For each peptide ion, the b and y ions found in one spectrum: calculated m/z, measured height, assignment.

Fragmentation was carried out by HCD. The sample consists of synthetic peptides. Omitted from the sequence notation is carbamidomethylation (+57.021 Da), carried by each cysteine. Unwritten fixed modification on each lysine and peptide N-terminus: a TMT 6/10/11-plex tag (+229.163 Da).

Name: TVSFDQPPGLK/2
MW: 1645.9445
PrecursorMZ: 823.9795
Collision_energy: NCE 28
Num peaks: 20
331.218 20 b(1)
370.747 3 y(5)²⁺
376.276 31 y(1)
430.286 25 b(2)
489.360 6 y(2)
517.318 15 b(3)
546.381 6 y(3)
643.434 29 y(4)
664.387 11 b(4)
740.487 100 y(5)
779.414 97 b(5)
868.545 33 y(6)
907.472 61 b(6)
983.572 9 y(7)
1004.525 6 b(7)
1130.641 5 y(8)
1158.599 2 b(9)
1217.673 10 y(9)
1271.683 5 b(10)
1316.741 5 y(10)

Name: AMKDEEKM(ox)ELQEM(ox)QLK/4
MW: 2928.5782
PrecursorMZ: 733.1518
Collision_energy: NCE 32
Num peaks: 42
245.184 1 y(2)²⁺
301.207 8 b(1)
309.213 2 y(3)²⁺
376.276 100 y(1)
382.731 10 y(4)²⁺
395.257 5 b(3)²⁺
432.248 3 b(2)
447.252 2 y(5)²⁺
452.770 75 b(4)²⁺
489.360 71 y(2)
507.297 8 b(7)³⁺
511.281 2 y(6)²⁺
517.291 18 b(5)²⁺
556.309 5 b(8)³⁺
567.823 10 y(7)²⁺
581.813 19 b(6)²⁺
589.996 4 y(10)³⁺
599.323 35 b(9)³⁺
617.418 56 y(3)
637.017 36 b(10)³⁺
679.704 58 b(11)³⁺
722.718 84 b(12)³⁺
760.442 7 b(7)²⁺
764.454 21 y(4)
771.730 46 b(13)³⁺
814.416 27 b(14)³⁺
833.453 2 y(14)³⁺
833.959 2 b(8)²⁺
852.111 8 b(15)³⁺
877.133 14 y(15)³⁺
884.491 6 y(10)²⁺
893.496 21 y(5)
898.480 24 b(9)²⁺
949.012 3 y(11)²⁺
955.023 10 b(10)²⁺
1013.534 10 y(12)²⁺
1019.052 15 b(11)²⁺
1021.555 10 y(6)
1083.573 12 b(12)²⁺
1134.639 6 y(7)
1157.091 4 b(13)²⁺
1277.662 4 b(15)²⁺

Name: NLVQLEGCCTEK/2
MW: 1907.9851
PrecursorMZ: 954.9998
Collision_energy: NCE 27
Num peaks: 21
344.213 45 b(1)
376.276 56 y(1)
457.297 73 b(2)
505.318 14 y(2)
556.366 100 b(3)
606.366 11 y(3)
677.321 3 y(9)²⁺
684.424 59 b(4)
766.397 14 y(4)
797.508 39 b(5)
926.551 62 b(6)
983.449 70 y(6)
1112.491 33 y(7)
1143.603 6 b(8)
1225.575 27 y(8)
1303.634 2 b(9)
1353.634 33 y(9)
1404.681 2 b(10)
1452.702 15 y(10)
1533.724 9 b(11)
1565.786 7 y(11)

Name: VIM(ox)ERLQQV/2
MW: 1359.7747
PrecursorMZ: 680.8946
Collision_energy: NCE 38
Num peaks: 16
118.086 3 y(1)
246.145 13 y(2)
329.239 100 b(1)
374.203 3 y(3)
437.755 9 b(5)²⁺
442.323 44 b(2)
487.287 2 y(4)
494.297 2 b(6)²⁺
558.326 6 b(7)²⁺
589.358 13 b(3)
622.355 8 b(8)²⁺
643.389 19 y(5)
718.401 5 b(4)
772.431 11 y(6)
919.467 1 y(7)
1032.551 6 y(8)

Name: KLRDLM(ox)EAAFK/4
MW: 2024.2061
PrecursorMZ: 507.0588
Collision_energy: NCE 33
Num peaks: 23
262.176 16 y(2)²⁺
294.218 2 b(1)²⁺
297.694 3 y(3)²⁺
324.552 24 b(4)³⁺
362.246 2 b(5)³⁺
376.276 76 y(1)
411.258 10 b(6)³⁺
428.810 2 b(3)²⁺
454.272 54 b(7)³⁺
477.951 84 b(8)³⁺
486.324 9 b(4)²⁺
501.630 53 b(9)³⁺
523.344 100 y(2)
542.866 3 b(5)²⁺
550.653 2 b(10)³⁺
594.381 58 y(3)
616.383 4 b(6)²⁺
665.418 13 y(4)
680.905 19 b(7)²⁺
716.423 17 b(8)²⁺
751.942 16 b(9)²⁺
794.461 3 y(5)
825.476 2 b(10)²⁺